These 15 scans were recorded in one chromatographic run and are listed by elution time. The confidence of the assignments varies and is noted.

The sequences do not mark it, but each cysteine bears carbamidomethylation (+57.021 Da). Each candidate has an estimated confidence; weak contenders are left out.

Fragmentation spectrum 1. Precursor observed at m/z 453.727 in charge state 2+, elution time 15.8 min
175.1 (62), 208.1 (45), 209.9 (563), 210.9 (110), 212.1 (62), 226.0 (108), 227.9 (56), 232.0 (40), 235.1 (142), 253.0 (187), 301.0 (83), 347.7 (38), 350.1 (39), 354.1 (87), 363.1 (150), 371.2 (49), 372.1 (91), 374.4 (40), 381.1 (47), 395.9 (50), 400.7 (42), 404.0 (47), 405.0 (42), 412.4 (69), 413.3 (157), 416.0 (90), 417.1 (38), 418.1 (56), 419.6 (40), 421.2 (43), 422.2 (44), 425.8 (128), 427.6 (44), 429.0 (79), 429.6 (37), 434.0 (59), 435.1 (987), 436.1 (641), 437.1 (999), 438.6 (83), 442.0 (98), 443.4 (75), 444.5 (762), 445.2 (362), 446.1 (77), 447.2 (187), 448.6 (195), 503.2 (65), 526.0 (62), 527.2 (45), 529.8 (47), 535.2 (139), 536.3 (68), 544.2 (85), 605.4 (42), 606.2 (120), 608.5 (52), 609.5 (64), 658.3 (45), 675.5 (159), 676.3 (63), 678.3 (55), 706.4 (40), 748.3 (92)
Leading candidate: GTAAATAGMR (confidence 85%) / something unlisted (confidence 15%)
Fragment annotation:
175.1	y1
301.0	b4
354.1	b5-H2O
363.1	y3
372.1	b5
444.5	parent-H2O++
535.2	y5
544.2	b7
606.2	y6
748.3	y8

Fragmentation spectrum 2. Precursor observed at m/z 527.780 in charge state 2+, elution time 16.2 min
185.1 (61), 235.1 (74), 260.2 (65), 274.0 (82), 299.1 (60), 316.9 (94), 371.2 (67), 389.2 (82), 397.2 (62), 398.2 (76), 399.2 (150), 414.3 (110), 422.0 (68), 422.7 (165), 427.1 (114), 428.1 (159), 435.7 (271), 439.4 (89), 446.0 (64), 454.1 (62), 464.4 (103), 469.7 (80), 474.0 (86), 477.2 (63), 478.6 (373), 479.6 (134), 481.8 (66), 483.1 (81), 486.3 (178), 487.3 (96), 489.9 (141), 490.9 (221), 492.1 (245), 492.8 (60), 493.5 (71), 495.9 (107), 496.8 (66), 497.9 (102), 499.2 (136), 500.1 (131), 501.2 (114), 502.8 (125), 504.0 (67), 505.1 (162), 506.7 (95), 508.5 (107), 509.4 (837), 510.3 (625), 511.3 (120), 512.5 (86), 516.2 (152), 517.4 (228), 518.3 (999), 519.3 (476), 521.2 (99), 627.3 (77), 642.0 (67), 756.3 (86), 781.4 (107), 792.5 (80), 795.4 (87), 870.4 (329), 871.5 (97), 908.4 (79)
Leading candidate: AINETHELK (confidence 90%)
Fragment annotation:
185.1	b2
260.2	y2
299.1	b3
371.2	y3-H2O
389.2	y3
428.1	b4
435.7	y7++
518.3	parent-H2O++
627.3	y5
756.3	y6
795.4	b7
870.4	y7
871.5	y7 13C
908.4	b8

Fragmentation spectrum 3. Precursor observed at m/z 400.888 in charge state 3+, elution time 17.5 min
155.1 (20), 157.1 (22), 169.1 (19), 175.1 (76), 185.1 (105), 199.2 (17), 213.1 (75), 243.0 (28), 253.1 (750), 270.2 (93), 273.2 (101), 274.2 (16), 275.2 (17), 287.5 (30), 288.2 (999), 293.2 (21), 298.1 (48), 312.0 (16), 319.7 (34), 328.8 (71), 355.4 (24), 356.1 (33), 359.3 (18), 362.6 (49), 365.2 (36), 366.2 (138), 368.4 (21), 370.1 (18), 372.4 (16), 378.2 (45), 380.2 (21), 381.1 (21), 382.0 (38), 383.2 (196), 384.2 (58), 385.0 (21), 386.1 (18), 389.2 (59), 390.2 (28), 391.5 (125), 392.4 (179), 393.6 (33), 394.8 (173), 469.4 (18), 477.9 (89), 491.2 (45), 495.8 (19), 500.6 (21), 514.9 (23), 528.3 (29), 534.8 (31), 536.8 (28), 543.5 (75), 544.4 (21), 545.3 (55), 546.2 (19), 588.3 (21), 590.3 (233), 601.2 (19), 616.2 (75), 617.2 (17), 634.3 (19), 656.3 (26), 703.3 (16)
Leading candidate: unknown

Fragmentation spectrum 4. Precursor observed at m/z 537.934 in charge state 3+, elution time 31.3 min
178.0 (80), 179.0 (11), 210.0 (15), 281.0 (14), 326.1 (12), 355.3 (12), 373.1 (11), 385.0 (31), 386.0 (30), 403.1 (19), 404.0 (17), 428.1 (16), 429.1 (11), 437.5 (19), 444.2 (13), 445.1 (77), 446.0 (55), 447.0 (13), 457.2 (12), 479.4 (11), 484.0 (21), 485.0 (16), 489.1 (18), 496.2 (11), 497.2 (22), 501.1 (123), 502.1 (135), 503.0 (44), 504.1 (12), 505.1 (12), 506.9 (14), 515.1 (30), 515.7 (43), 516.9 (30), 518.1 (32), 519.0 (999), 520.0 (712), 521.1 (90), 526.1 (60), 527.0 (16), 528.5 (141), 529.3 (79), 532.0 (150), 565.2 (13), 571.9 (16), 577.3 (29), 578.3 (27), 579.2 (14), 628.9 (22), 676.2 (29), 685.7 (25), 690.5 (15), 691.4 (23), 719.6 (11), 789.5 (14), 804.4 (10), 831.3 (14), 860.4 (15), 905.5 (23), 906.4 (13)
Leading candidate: not identified

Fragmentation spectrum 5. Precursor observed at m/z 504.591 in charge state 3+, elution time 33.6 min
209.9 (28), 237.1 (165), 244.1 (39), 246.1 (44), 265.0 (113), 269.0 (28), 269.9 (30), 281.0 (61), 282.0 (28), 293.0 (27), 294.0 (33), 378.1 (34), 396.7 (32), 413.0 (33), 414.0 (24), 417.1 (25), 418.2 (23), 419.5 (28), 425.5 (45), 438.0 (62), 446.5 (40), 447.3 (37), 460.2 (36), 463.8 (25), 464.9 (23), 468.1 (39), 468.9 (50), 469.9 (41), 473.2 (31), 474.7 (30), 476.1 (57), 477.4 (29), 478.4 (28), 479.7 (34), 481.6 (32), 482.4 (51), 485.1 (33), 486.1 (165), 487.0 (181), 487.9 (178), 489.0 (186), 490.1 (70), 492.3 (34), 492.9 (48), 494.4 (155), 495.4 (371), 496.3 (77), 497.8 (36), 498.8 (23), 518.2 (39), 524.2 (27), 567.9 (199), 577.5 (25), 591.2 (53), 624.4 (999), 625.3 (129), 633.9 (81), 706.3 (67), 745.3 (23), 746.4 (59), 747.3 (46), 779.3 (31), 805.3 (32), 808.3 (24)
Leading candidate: TYISGDGITKDDVK (confidence 95%)
Fragment annotation:
237.1	a2
246.1	y2
265.0	b2
487.0	y9-H2O++
494.4	a5
495.4	y9++
567.9	y11++
624.4	y12++
633.9	b12++

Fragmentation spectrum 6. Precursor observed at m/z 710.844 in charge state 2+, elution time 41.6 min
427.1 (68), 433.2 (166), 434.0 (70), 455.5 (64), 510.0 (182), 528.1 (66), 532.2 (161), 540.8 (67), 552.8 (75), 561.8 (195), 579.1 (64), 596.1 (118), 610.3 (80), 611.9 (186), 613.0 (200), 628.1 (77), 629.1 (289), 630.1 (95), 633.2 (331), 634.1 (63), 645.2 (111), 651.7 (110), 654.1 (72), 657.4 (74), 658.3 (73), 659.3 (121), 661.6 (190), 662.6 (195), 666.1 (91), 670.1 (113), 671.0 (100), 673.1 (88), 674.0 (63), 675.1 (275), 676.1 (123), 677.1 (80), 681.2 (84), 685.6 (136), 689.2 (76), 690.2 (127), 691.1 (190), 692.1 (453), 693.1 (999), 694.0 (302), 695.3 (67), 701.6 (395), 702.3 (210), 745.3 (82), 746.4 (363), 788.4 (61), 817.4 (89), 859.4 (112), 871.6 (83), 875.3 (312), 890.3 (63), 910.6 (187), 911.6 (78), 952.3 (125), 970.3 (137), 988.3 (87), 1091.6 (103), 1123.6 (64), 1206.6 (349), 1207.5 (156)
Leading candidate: SSEEEIEAEAKAK (confidence 35%) / something unlisted (confidence 65%)
Fragment annotation:
433.2	b4
528.1	y5-H2O
657.4	b6-H2O
675.1	b6
676.1	b6 13C
701.6	parent-H2O++
746.4	y7
859.4	y8
875.3	b8
988.3	y9

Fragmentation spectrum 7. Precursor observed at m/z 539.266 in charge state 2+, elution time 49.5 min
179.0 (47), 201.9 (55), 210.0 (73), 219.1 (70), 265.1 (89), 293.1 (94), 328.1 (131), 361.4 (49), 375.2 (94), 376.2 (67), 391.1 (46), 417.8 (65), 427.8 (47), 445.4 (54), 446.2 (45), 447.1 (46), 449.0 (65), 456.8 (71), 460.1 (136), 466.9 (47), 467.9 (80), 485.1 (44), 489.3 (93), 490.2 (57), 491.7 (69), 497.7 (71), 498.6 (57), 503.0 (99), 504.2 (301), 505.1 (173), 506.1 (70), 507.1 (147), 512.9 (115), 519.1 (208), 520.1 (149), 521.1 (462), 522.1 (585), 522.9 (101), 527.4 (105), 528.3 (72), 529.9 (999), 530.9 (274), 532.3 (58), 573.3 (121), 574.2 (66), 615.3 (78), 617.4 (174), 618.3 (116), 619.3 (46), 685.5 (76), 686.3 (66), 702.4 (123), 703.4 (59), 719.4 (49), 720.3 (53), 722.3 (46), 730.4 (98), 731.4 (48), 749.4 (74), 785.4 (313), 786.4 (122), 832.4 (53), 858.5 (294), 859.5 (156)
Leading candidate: [Acetyl]-M[Oxidation]SVEILDGR (confidence 40%) / SMQEVQLDK (confidence 5%) / something unlisted (confidence 55%)
Fragment annotation (first sequence):
376.2	b3
460.1	y4
529.9	parent-H2O++
573.3	y5
702.4	y6

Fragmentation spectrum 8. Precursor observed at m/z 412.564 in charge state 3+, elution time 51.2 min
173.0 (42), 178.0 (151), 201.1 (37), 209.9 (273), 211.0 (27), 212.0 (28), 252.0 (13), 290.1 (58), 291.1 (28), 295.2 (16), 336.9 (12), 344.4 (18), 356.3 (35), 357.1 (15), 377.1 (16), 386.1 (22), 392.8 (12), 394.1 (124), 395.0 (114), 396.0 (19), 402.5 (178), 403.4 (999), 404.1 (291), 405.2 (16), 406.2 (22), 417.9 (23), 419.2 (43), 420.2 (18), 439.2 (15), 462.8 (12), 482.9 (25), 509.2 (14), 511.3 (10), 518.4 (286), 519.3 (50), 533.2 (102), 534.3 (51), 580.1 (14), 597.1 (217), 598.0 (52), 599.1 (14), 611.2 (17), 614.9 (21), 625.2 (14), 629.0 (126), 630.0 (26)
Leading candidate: no peptide assigned

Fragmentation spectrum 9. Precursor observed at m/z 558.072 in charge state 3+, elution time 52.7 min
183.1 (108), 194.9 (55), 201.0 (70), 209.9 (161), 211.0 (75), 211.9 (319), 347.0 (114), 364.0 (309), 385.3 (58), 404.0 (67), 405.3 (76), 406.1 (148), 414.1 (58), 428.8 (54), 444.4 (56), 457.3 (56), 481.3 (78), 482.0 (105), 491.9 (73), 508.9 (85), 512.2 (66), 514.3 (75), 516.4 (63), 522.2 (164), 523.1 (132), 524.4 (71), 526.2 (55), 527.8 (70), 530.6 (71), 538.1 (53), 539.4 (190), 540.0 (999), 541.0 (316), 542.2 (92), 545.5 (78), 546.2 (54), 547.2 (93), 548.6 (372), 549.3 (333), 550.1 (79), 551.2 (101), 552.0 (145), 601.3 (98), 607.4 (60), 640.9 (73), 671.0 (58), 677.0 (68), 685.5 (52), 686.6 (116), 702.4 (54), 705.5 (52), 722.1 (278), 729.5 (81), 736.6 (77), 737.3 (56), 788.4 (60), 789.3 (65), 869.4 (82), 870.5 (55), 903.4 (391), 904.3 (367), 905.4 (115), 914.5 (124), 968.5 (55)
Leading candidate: no reliable match

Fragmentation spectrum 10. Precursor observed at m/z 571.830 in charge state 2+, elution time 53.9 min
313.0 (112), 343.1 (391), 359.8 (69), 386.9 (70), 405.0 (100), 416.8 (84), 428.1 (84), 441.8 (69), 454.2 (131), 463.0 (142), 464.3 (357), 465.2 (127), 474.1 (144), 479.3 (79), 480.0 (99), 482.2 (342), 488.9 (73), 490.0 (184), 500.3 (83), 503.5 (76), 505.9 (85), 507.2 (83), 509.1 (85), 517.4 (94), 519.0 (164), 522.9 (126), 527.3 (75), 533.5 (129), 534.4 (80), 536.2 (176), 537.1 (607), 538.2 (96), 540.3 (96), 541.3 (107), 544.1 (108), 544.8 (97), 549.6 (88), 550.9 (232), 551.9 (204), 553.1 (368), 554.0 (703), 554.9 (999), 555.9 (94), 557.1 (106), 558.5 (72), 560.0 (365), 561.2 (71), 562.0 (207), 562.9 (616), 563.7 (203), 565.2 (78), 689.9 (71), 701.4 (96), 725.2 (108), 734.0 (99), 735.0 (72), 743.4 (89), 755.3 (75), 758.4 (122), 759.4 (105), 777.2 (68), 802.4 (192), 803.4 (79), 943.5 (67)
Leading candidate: AKEVVVENVR (confidence 30%) / IGGLTLNELGR (confidence 10%) / something unlisted (confidence 60%)
Fragment annotation (first sequence):
428.1	b4
500.3	y4-NH3
517.4	y4
527.3	b5
562.9	parent-H2O++
755.3	b7
943.5	y8

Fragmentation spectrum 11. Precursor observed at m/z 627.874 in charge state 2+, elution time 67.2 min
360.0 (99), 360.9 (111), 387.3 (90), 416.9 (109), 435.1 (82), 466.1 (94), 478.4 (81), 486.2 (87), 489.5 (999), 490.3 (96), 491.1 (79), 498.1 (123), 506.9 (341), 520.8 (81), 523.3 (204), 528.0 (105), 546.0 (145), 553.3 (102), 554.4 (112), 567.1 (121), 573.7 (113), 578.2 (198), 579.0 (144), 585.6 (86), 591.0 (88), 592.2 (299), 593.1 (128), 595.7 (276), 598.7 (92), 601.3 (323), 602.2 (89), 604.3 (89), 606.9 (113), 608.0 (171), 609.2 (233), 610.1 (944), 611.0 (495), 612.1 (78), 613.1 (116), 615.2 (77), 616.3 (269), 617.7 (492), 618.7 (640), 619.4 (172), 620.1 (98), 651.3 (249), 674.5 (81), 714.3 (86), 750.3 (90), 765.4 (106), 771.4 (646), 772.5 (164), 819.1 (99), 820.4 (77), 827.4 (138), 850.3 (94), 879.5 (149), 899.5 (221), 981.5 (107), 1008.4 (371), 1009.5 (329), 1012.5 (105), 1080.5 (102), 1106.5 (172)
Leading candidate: EILQGLDVIVR (confidence 99%)
Fragment annotation:
387.3	y3
466.1	b4-H2O
486.2	y4
506.9	y9++
523.3	b5-H2O
601.3	y5
602.2	y5 13C
618.7	parent-H2O++
714.3	y6
771.4	y7
772.5	y7 13C
850.3	b8-H2O
899.5	y8
981.5	b9
1012.5	y9
1080.5	b10

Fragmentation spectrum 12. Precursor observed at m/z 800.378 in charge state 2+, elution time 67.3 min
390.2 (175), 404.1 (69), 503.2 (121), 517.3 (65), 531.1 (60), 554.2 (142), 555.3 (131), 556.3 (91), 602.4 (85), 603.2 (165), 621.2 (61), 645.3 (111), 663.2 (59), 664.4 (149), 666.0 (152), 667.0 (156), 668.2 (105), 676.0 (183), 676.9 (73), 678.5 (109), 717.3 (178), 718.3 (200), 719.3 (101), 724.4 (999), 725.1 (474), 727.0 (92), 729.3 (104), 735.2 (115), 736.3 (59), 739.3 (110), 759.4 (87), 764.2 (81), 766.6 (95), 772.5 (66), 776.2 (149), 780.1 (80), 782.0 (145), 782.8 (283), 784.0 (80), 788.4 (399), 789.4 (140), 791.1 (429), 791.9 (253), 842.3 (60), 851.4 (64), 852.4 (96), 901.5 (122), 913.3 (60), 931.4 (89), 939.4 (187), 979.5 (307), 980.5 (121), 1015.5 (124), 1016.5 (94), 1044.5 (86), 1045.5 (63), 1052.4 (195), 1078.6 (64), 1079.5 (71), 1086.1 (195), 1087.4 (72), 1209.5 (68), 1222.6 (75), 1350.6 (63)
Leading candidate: EDYNVDEAFLSVAK (confidence 95%)
Fragment annotation:
390.2	b3-H2O
404.1	y4
517.3	y5
603.2	b5-H2O
621.2	b5
664.4	y6
678.5	y12++
718.3	b6-H2O or y7-NH3
791.1	parent-H2O++
979.5	y9
980.5	y9 13C
1078.6	y10

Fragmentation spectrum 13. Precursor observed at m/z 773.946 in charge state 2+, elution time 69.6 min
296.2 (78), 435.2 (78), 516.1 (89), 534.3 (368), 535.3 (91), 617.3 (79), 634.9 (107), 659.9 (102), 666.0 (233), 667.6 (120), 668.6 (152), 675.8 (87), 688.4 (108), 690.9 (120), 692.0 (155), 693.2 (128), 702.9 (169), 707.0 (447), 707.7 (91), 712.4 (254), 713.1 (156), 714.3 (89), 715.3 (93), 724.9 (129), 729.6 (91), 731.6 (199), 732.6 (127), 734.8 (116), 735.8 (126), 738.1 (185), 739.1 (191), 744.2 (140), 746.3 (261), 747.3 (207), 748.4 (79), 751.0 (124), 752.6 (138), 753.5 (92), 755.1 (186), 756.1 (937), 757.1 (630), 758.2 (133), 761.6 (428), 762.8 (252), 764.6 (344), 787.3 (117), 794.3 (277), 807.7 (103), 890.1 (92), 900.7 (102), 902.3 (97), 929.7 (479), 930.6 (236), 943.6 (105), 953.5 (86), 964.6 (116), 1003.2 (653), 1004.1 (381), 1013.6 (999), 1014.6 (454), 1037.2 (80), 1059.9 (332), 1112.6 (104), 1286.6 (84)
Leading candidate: TGYLVPAVTLTLGGGK (confidence 40%) / something unlisted (confidence 60%)
Fragment annotation:
435.2	b4
516.1	b5-H2O
534.3	b5
535.3	b5 13C
746.3	y8
764.6	parent-H2O++
902.3	b9
1013.6	y11
1014.6	y11 13C
1112.6	y12
1286.6	b13

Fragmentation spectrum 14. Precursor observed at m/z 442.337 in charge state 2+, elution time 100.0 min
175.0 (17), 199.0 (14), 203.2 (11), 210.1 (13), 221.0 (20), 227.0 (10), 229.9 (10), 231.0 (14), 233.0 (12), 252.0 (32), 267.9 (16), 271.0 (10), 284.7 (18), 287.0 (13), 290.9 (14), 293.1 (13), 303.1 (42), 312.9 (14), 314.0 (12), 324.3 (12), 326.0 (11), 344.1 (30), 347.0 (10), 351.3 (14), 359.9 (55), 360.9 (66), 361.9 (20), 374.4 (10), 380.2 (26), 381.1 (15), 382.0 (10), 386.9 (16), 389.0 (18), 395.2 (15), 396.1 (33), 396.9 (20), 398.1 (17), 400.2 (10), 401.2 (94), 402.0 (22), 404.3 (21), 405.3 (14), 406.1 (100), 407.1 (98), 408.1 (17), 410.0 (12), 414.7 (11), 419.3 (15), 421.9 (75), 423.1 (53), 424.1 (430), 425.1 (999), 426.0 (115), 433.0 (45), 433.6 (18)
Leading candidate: unknown

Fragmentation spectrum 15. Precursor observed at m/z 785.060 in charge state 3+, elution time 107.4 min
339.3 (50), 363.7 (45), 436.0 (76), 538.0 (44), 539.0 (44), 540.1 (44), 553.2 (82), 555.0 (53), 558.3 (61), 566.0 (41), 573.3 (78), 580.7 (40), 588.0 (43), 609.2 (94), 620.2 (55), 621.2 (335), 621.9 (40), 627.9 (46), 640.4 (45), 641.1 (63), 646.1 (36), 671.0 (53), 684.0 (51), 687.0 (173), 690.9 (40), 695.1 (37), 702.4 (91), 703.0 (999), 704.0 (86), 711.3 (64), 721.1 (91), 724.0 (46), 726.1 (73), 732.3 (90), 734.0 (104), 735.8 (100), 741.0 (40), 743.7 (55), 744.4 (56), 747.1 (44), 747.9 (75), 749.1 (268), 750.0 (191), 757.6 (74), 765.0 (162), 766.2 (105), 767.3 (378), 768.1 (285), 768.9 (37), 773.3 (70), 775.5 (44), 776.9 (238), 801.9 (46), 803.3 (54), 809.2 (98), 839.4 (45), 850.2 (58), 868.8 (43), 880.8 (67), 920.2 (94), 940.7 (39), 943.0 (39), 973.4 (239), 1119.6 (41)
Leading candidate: no peptide assigned

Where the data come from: Protease: trypsin. Fragment ions were generated by CID. Fragment masses are of low resolution, good to about 0.5 m/z.